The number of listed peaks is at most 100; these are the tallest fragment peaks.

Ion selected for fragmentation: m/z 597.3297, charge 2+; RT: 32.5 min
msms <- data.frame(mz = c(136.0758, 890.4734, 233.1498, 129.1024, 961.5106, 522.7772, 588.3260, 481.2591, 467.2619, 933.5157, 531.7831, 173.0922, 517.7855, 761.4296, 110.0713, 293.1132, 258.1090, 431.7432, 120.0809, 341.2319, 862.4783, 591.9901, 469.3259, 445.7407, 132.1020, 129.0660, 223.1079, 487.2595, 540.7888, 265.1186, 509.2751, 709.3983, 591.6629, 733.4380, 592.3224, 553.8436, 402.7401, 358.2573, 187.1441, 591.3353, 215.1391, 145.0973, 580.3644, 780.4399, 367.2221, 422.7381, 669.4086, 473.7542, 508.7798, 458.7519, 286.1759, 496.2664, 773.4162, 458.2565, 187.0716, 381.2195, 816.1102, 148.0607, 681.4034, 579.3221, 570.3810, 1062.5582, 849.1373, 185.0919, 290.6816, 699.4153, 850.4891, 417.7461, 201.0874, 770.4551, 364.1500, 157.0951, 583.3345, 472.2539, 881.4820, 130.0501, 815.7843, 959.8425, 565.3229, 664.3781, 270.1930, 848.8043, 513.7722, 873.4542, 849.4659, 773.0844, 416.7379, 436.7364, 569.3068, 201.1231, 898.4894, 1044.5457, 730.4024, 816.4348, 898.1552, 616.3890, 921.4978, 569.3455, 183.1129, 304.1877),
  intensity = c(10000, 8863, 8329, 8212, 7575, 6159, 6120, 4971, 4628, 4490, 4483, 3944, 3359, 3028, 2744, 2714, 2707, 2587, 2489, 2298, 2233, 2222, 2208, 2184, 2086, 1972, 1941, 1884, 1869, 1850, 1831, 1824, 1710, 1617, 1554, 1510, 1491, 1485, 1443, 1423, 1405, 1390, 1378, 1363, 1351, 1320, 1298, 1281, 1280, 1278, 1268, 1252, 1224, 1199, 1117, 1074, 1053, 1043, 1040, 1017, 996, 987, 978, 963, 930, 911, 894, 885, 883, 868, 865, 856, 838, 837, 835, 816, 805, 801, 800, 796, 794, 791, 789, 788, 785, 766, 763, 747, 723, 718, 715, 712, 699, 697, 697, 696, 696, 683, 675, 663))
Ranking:
* RLAKEYEATL	0.99
Elemental formula: C53H88N14O17
Precursor mass error: -0.3 ppm
Intensity explained: 51%
Bond coverage: 7 of 9
From protein: Albumin (ALB, P02769)
Location: 371-380
Taxon: Bos taurus
Observed mass: 1192.645 Da
Assignments: 136.0758: immonium Y, 890.4734: b7, 233.1498: y2, 961.5106: b8, 522.7772: b9-H2O++, 588.3260: prec-H2O++, 481.2591: b8++, 933.5157: a8, 531.7831: b9++, 173.0922: internal AT, 761.4296: b6, 293.1132: internal EY, 341.2319: b3, 862.4783: a7, 469.3259: b4, 445.7407: b7++, 132.1020: y1, 265.1186: internal EY-CO, 733.4380: a6, 215.1391: y2-H2O, 145.0973: internal AT-CO, 286.1759: y3-H2O, 381.2195: b6++, 1062.5582: b9, 290.6816: b5-H2O++, 201.0874: internal EA, 364.1500: internal YEA, 472.2539: b8-H2O++, 270.1930: b2, 873.4542: b7-NH3, 436.7364: b7-H2O++, 1044.5457: b9-H2O, 304.1877: y3

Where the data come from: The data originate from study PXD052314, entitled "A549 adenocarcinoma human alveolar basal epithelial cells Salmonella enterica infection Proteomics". Species in the dataset: Escherichia coli and Homo sapiens. Recorded for this sample: strain: A549; material: cells. The peptides were not produced by a protease digestion step. The measurements used Orbitrap Exploris 480 as the mass spectrometer and HCD for fragmentation.